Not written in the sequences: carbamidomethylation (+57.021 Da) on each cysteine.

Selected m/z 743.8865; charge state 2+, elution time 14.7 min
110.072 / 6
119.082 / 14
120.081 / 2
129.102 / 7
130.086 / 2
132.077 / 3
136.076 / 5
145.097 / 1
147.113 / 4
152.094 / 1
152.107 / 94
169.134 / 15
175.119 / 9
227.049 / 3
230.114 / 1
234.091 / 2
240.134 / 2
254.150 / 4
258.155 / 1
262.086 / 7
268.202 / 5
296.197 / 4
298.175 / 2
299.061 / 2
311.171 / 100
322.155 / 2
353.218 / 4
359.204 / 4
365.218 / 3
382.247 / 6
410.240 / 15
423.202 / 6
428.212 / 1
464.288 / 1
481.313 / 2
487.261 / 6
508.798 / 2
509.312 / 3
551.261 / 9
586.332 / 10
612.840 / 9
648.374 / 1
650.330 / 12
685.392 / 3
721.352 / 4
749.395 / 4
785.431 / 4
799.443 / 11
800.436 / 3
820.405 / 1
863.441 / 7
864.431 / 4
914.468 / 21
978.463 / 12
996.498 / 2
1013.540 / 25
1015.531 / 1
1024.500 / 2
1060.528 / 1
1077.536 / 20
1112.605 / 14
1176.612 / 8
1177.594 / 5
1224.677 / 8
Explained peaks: 175.119: y1+, 258.155: y2-CH4SO+, 311.171: b3+, 322.155: y2+, 353.218: int(GK(cr)V), 359.204: y3-CH4SO+, 382.247: a4+, 410.240: b4+, 423.202: y3+, 428.212: int(VVDN), 481.313: a5+, 487.261: y4-CH4SO+, 509.312: b5+, 551.261: y4+, 586.332: y5-CH4SO+, 650.330: y5+, 721.352: b7-NH3+, 749.395: y6+, 799.443: y7-CH4SO+, 863.441: y7+, 914.468: y8-CH4SO+, 978.463: y8+, 1013.540: y9-CH4SO+, 1077.536: y9+, 1112.605: y10-CH4SO+, 1176.612: y10+
Leading candidate: GGK(cr)VVDNVVQTM(ox)R - almost certain
Error: -1.7 ppm
Protein match: Methyl-accepting chemotaxis protein I (tsr, P02942)
Precursor neutral mass: 1485.758 Da
Order taken from the database: G1-K3

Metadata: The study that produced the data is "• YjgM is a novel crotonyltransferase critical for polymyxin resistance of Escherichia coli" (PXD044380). The sample originates from Escherichia coli. The peptides result from digestion with trypsin. The spectra come from Q Exactive, and fragmentation was by HCD.